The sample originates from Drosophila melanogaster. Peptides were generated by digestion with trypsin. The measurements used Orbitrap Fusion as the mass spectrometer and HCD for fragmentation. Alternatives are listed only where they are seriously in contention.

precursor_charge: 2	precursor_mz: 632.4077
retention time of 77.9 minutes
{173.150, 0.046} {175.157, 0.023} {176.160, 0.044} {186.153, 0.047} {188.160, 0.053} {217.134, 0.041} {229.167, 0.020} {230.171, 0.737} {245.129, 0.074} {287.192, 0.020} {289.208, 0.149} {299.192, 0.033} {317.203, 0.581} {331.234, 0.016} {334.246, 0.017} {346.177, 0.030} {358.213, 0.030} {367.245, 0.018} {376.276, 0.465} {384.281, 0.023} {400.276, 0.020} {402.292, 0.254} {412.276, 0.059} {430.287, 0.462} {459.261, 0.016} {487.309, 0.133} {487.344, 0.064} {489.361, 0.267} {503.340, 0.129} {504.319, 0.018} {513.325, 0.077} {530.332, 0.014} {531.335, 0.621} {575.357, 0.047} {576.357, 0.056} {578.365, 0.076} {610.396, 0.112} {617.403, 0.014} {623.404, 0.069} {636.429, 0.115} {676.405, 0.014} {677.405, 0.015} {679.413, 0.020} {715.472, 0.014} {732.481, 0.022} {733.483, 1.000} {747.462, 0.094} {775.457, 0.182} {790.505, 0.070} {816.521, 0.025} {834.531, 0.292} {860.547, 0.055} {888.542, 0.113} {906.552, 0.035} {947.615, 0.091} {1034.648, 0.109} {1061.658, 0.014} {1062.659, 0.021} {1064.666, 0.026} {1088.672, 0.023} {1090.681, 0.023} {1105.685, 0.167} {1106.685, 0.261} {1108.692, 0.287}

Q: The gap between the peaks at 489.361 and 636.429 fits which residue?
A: Here the gap is 147.068, a match for phenylalanine (F) with its residue mass of 147.068.

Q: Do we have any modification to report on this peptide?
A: Yes. Present: a TMT 6/10/11-plex tag on the N-terminus and a TMT 6/10/11-plex tag on K7.

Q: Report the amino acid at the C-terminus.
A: Lysine [K].

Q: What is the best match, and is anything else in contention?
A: (tmt)-SITPFLK(tmt)
P(correct): 0.99
Not ruled out: none close

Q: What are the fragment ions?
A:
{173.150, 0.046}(?) {175.157, 0.023}(?) {176.160, 0.044}(?) {186.153, 0.047}(?) {188.160, 0.053}(?) {217.134, 0.041}(internal PF-CO) {229.167, 0.020}(?) {230.171, 0.737}(whole tag) {245.129, 0.074}(internal PF) {287.192, 0.020}(?) {289.208, 0.149}(a1) {299.192, 0.033}(?) {317.203, 0.581}(b1) {331.234, 0.016}(?) {334.246, 0.017}(?) {346.177, 0.030}(internal TPF) {358.213, 0.030}(internal PFL) {367.245, 0.018}(y4(2+)) {376.276, 0.465}(y1) {384.281, 0.023}(?) {400.276, 0.020}(?) {402.292, 0.254}(a2) {412.276, 0.059}(b2-H2O) {430.287, 0.462}(b2) {459.261, 0.016}(internal ITPF) {487.309, 0.133}(?) {487.344, 0.064}(?) {489.361, 0.267}(y2) {503.340, 0.129}(a3) {504.319, 0.018}(?) {513.325, 0.077}(b3-H2O) {530.332, 0.014}(?) {531.335, 0.621}(b3) {575.357, 0.047}(?) {576.357, 0.056}(?) {578.365, 0.076}(?) {610.396, 0.112}(?) {617.403, 0.014}(?) {623.404, 0.069}(precursor-H2O(2+)) {636.429, 0.115}(y3) {676.405, 0.014}(?) {677.405, 0.015}(?) {679.413, 0.020}(?) {715.472, 0.014}(y4-H2O) {732.481, 0.022}(?) {733.483, 1.000}(y4) {747.462, 0.094}(a5) {775.457, 0.182}(b5) {790.505, 0.070}(?) {816.521, 0.025}(y5-H2O) {834.531, 0.292}(y5) {860.547, 0.055}(a6) {888.542, 0.113}(b6) {906.552, 0.035}(?) {947.615, 0.091}(y6) {1034.648, 0.109}(?) {1061.658, 0.014}(?) {1062.659, 0.021}(?) {1064.666, 0.026}(?) {1088.672, 0.023}(?) {1090.681, 0.023}(?) {1105.685, 0.167}(?) {1106.685, 0.261}(?) {1108.692, 0.287}(?)

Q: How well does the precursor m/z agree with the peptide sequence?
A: With a calculated m/z of 632.4075, the error comes to +0.4 ppm.